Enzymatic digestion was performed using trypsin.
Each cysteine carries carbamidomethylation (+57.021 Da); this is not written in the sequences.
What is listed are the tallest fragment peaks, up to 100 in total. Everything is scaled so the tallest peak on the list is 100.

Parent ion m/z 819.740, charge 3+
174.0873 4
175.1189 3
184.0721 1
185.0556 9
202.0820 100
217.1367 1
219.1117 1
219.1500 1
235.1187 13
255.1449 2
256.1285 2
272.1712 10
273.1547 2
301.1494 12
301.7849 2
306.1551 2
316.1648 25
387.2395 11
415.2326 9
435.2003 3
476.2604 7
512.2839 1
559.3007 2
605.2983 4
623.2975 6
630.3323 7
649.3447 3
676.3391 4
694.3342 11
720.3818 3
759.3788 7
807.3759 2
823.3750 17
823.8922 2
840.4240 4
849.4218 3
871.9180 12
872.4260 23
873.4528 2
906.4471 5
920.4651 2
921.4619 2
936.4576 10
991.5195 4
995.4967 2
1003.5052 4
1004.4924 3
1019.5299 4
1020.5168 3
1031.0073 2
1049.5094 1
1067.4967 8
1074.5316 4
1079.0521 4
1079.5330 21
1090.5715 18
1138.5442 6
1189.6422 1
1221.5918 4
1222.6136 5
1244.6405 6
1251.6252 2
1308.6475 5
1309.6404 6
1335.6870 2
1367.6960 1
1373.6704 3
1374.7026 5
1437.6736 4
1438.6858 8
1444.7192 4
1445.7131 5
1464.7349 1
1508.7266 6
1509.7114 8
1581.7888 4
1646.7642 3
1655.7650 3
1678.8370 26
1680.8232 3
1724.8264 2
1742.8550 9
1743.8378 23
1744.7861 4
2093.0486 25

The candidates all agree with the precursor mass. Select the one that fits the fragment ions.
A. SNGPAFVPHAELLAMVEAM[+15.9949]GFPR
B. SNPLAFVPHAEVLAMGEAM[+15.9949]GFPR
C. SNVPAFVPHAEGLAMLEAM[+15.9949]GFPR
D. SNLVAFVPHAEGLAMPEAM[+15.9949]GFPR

C.

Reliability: confident
Ions assigned: 174.0873 is a2+; 175.1189 is y1+; 184.0721 is b2-H2O+; 185.0556 is b2-NH3+; 202.0820 is b2+; 219.1117 is int. AF; 235.1187 is int. PH; 255.1449 is y2-NH3+; 272.1712 is y2+; 273.1547 is a3+; 301.1494 is b3+; 306.1551 is int. PHA; 316.1648 is int. PAF; 415.2326 is int. VPAF; 435.2003 is int. PHAE; 476.2604 is y4+; 512.2839 is int. PAFVP; 559.3007 is y5-CH4SO+; 623.2975 is y5+; 630.3323 is y6-CH4SO+; 649.3447 is int. PAFVPH; 694.3342 is y6+; 759.3788 is y7-CH4SO+; 823.3750 is y7+; 871.9180 is y16++; 872.4260 is y16++ 13C; 873.4528 is b17-H2O++; 921.4619 is y17++; 936.4576 is y8+; 1003.5052 is b10-NH3+; 1020.5168 is b10+; 1049.5094 is y9-H2O+; 1067.4967 is y9+; 1079.0521 is y20++; 1138.5442 is y10+; 1244.6405 is y12-CH4SO+; 1251.6252 is y11+; 1308.6475 is y12+; 1309.6404 is y12+ 13C; 1373.6704 is b14-NH3+; 1437.6736 is y13+; 1444.7192 is y14-CH4SO+; 1445.7131 is y14-CH4SO+ 13C; 1508.7266 is y14+; 1581.7888 is y15-CH4SO+; 1678.8370 is y16-CH4SO+; 1724.8264 is y16-H2O+; 1742.8550 is y16+; 2093.0486 is y20-CH4SO+